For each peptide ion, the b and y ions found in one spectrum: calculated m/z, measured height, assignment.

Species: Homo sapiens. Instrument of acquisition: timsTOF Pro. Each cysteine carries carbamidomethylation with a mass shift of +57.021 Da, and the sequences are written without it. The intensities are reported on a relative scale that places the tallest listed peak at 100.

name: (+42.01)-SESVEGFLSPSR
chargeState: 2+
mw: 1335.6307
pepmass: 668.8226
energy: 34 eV
mz_values: [259.09, 446.24, 359.20, 1078.55, 445.19, 574.24, 1162.53, 1207.60, 892.45]
intensity_values: [100, 42, 36, 36, 19, 17, 16, 16, 10]
label: ["b2", "y4", "y3", "y10", "b4", "b5", "b11", "y11", "y8"]

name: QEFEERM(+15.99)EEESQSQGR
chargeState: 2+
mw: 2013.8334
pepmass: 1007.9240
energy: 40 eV
mz_values: [920.41, 662.32, 1353.53, 791.36, 663.26, 1049.45, 819.36]
intensity_values: [100, 81, 78, 68, 61, 38, 35]
label: ["y8", "y6", "b10", "y7", "b5", "y9", "b6"]

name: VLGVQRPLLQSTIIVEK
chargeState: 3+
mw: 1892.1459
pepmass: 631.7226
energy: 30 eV
mz_values: [841.00, 762.96, 375.22, 789.47, 646.89, 698.93, 270.18, 897.55, 702.44, 276.16, 488.31, 863.55, 812.49, 653.41, 601.39, 917.53, 976.63]
intensity_values: [100, 62, 36, 28, 28, 25, 25, 24, 23, 21, 18, 16, 16, 14, 11, 10, 4]
label: ["y15(2+)", "y13(2+)", "y3", "y7", "b12(2+)", "y12(2+)", "b3", "y16(2+)", "y6", "y2", "y4", "b8", "y14(2+)", "b6", "y5", "y8", "b9"]

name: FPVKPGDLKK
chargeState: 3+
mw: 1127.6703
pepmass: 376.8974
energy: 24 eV
mz_values: [393.25, 657.39, 275.21, 785.49, 560.34, 491.31]
intensity_values: [100, 77, 70, 60, 49, 44]
label: ["y7(2+)", "y6", "y2", "y7", "y5", "y9(2+)"]

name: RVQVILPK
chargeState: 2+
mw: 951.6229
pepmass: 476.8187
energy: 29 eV
mz_values: [596.39, 709.47, 483.30, 384.24, 244.17, 357.25, 569.40, 806.52]
intensity_values: [100, 43, 41, 36, 34, 22, 15, 10]
label: ["b5", "b6", "b4", "b3", "y2", "y3", "y5", "b7"]